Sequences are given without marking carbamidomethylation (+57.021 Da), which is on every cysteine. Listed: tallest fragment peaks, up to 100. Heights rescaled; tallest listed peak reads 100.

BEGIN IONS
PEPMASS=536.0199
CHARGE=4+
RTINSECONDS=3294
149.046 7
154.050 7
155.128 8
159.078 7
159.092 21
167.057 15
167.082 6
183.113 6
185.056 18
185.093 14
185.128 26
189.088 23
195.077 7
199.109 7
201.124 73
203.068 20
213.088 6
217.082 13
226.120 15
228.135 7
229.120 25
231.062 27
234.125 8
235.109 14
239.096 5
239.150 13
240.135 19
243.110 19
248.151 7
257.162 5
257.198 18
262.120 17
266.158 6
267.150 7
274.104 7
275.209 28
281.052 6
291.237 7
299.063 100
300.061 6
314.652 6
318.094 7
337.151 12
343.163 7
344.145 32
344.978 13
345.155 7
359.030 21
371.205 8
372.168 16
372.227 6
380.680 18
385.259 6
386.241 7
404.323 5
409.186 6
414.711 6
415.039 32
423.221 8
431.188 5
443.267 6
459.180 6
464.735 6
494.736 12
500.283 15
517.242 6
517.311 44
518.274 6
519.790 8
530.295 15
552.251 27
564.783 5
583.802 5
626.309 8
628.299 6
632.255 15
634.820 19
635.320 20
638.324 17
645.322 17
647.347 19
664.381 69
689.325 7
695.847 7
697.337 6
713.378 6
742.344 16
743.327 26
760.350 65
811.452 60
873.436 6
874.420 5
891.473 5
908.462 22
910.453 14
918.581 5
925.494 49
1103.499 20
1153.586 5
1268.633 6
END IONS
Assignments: AS internal = 159.078; SD-H2O internal = 185.056; DL-CO internal = 201.124; SD internal = 203.068; LN internal = 228.135; DL internal = 229.120; DD internal = 231.062; NF-CO internal = 234.125; NQ internal = 243.110; QK internal = 257.162; b2 = 257.198; NF internal = 262.120; DAS internal = 274.104; y2 = 275.209; b6-NH3++ = 314.652; SDD internal = 318.094; DLN internal = 343.163; DDL internal = 344.145; NQK internal = 371.205; b7-NH3++ = 372.168; b3 = 372.227; b7++ = 380.680; y3-H2O = 385.259; y3-NH3 = 386.241; NFF internal = 409.186; b4 = 443.267; b9++ = 494.736; y4-NH3 = 500.283; y4 = 517.311; FNQK internal = 518.274; y8++ = 519.790; b5 = 530.295; b10++ = 552.251; y10-NH3++ = 626.309; b6-NH3 = 628.299; y10++ = 634.820; y10++ 13C = 635.320; b6 = 645.322; y5-NH3 = 647.347; y5 = 664.381; b7-H2O = 742.344; b7-NH3 = 743.327; b7 = 760.350; y6 = 811.452; b8 = 873.436; y7-NH3 = 908.462; y7 = 925.494; b10 = 1103.499; y10 = 1268.633
Best candidate: KKDASDDLDDLNFFNQKK - confident
Monoisotopic mass: 2140.0437 Da
Explained intensity: 61%
Bonds covered: 14 of 17
Protein: Eukaryotic translation initiation factor 2 subunit 2 (EIF2S2, P20042)
Protein positions: 63-80
Protein's organism: Homo sapiens
Order taken from the database: N15-Q16

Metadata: The sample comes from Homo sapiens. Recorded for this sample: material: cultured colon cancer cells; method: Q Exactive LC-MS/MS. Enzymatic digestion was performed using trypsin. Peptides were fragmented with HCD.